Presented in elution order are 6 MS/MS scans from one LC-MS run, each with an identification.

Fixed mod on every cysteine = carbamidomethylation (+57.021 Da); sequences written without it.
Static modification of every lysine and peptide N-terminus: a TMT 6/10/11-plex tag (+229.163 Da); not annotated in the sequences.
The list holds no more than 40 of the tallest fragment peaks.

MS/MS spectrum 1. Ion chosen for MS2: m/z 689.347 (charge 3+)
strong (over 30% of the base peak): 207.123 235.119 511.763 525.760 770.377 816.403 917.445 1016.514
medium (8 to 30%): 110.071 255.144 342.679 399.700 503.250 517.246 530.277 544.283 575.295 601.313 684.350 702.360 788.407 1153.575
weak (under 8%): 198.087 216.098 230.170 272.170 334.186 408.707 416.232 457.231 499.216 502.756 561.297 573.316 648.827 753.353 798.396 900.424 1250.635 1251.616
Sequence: GEGGATNPHVFPEGSQPR
Confidence: 0.99
Mods: only the fixed ones
Elemental formula: C86[13C]4H137N26[15N]O29
Intensity explained: 82%
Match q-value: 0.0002
Stretches of unproven order: G1-E2, P12-E13, G14-Q16, P17-R18
Identified fragments: imm(H) 110.071, int. TN-H2O 198.087, int. PH-CO 207.123, int. TN 216.098, intact tag 230.170, int. PH 235.119, y2-NH3+ 255.144, y2+ 272.170, int. PHV 334.186, b2+ 416.232, int. PEGSQ 499.216, b9-NH3++ 517.246, b9++ 525.760, b4+ 530.277, y5+ 544.283, a5+ 573.316, b10++ 575.295, b5+ 601.313, b11++ 648.827, b6-H2O+ 684.350, b6+ 702.360, y7-NH3+ 753.353, y7+ 770.377, a7+ 788.407, b7-H2O+ 798.396, b7+ 816.403, y8-NH3+ 900.424, y8+ 917.445, y9+ 1016.514, y10+ 1153.575, y11+ 1250.635

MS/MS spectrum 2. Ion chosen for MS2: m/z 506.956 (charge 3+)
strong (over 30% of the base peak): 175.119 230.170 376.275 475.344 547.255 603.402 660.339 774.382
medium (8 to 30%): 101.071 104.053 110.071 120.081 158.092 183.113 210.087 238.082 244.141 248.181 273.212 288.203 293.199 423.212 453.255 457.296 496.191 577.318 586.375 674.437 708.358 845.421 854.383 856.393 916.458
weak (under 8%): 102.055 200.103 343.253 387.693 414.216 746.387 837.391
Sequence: DSDLNAAQVK
Confidence: 0.99
Mods: only the fixed ones
Elemental formula: C59[13C]8H113N15[15N]2O22
Intensity explained: 62%
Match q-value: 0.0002
Stretches of unproven order: D1-D3
Identified fragments: imm(Q) 101.071, int. AQ 200.103, intact tag 230.170, y1+ 376.275, b2-H2O+ 414.216, y2+ 475.344, b3+ 547.255, y3-NH3+ 586.375, y3+ 603.402, b4+ 660.339, y4+ 674.437, a5+ 746.387, b5+ 774.382, b6+ 845.421, b7+ 916.458

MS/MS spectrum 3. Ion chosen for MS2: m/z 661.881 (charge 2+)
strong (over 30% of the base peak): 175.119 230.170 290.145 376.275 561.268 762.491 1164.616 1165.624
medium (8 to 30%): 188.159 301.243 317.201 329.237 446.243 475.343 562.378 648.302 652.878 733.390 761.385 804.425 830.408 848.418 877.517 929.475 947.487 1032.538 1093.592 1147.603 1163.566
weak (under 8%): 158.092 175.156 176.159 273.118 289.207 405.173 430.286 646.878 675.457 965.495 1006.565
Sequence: SEDSLSVK
Confidence: 0.99
Mods: only the fixed ones
Elemental formula: C51[13C]8H101N11[15N]2O20
Intensity explained: 55%
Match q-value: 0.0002
Stretches of unproven order: none
Identified fragments: intact tag 230.170, a1+ 289.207, b1+ 317.201, y1+ 376.275, b2+ 446.243, y2+ 475.343, b3+ 561.268, y3+ 562.378, b4+ 648.302, prec-H2O++ 652.878, y4+ 675.457, a5+ 733.390, b5+ 761.385, y5+ 762.491, b6-H2O+ 830.408, b6+ 848.418, y6+ 877.517, b7-H2O+ 929.475, b7+ 947.487, y7+ 1006.565

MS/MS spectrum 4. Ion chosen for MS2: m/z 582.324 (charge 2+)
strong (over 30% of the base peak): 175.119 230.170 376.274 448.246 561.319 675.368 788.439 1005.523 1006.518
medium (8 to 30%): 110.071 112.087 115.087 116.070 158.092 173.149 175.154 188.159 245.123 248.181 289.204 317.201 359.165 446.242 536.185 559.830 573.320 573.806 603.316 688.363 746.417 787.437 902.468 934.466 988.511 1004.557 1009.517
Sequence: SMININSR
Confidence: 0.98
Mods: only the fixed ones
Elemental formula: C45[13C]4H87N14[15N]O15S
Intensity explained: 53%
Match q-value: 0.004
Stretches of unproven order: N6-S7
Identified fragments: imm(R-NH3) 112.087, y1-NH3+ 158.092, y1+ 175.119, intact tag 230.170, y2-NH3+ 245.123, a1+ 289.204, b1+ 317.201, y3-NH3+ 359.165, b2+ 448.246, b3+ 561.319, prec-H2O++ 573.320, prec-NH3++ 573.806, y5+ 603.316, b4+ 675.368, b5+ 788.439

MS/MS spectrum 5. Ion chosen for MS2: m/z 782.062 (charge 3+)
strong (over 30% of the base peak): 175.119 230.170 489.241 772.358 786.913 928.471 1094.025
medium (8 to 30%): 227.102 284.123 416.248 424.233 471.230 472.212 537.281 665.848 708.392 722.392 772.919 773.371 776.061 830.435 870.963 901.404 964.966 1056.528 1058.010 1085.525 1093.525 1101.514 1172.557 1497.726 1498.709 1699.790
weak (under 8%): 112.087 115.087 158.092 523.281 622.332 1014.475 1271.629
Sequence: WSSTRPEVASIEPADQGER
Confidence: 0.99
Mods: only the fixed ones
Elemental formula: C97[13C]4H159N28[15N]O35
Intensity explained: 81%
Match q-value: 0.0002
Stretches of unproven order: S2-R5, P6-E7, P13-A14, Q16-E18
Identified fragments: imm(R-NH3) 112.087, y1-NH3+ 158.092, y1+ 175.119, int. PE 227.102, intact tag 230.170, int. PAD 284.123, b1+ 416.248, b5++ 424.233, y4-H2O+ 471.230, y4-NH3+ 472.212, y4+ 489.241, b7++ 537.281, b9++ 622.332, b10++ 665.848, b11++ 722.392, y7+ 772.358, prec-H2O+++ 776.061, b12++ 786.913, b5-NH3+ 830.435, b14++ 870.963, y8+ 901.404, b15++ 928.471, y18++ 964.966, y9+ 1014.475, b7-NH3+ 1056.528, b18++ 1085.525, y10+ 1101.514, y11+ 1172.557, y12+ 1271.629, y14+ 1497.726

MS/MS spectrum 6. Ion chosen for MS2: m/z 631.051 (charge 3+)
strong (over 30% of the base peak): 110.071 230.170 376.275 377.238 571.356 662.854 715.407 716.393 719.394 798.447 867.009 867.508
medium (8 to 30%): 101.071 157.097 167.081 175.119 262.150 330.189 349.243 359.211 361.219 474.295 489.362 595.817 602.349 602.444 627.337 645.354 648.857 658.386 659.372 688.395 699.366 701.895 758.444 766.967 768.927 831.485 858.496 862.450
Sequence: ESEEKEVLLK
Confidence: 0.90
Mods: only the fixed ones
Elemental formula: C76[13C]12H150N15[15N]3O26
Intensity explained: 21%
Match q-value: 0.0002
Stretches of unproven order: S2-E6
Identified fragments: intact tag 230.170, b1+ 359.211, y1+ 376.275, y2+ 489.362, b6++ 595.817, y3+ 602.444, b7++ 645.354, b8++ 701.895, b9++ 758.444, y9++ 766.967

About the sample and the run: The biological material was derived from Gallus gallus. The sample: strain: specific-pathogen-free chicken; material: bursa of Fabricius; fraction: 5. Proteins were subjected to digestion with trypsin. Fragment spectra were generated by HCD and measured on Q Exactive Plus.